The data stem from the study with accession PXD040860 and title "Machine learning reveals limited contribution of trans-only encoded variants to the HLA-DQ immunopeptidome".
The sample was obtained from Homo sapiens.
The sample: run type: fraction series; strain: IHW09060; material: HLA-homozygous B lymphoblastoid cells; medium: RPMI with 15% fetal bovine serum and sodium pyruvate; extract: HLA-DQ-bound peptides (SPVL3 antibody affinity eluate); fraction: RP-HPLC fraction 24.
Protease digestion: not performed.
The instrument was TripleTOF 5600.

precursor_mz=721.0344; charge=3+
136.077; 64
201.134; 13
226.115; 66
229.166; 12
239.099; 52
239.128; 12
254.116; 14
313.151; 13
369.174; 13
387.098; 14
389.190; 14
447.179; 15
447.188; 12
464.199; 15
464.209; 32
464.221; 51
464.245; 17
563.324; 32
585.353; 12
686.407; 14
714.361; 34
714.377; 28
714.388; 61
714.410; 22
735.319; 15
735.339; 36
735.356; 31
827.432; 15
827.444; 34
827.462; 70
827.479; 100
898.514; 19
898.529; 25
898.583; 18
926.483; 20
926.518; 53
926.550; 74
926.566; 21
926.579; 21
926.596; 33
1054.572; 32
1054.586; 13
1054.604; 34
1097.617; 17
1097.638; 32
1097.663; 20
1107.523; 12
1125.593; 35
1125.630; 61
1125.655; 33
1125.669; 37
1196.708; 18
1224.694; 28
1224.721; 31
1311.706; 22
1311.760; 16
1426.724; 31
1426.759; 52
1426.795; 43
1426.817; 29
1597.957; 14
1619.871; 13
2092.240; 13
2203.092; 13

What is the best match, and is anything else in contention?
VERLSELVQAVSDPSSPQYG, probability 99%

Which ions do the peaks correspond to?
136.077 imm. Y | 239.099 y2 | 313.151 internal SPQ | 369.174 internal PSSP | 447.188 y4-NH3 | 464.209 y4 | 563.324 b10++ | 585.353 b5 | 714.377 b6 | 735.339 y7 | 827.462 b7 | 898.529 a8 | 926.518 b8 | 1054.586 b9 | 1097.638 a10 | 1107.523 y11 | 1125.630 b10 | 1196.708 a11 | 1224.694 b11 | 1311.706 b12 | 1426.759 b13

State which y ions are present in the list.
y2, y4, y7 and y11.

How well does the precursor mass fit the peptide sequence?
The theoretical m/z is 721.0306, which gives an error of +5.3 ppm.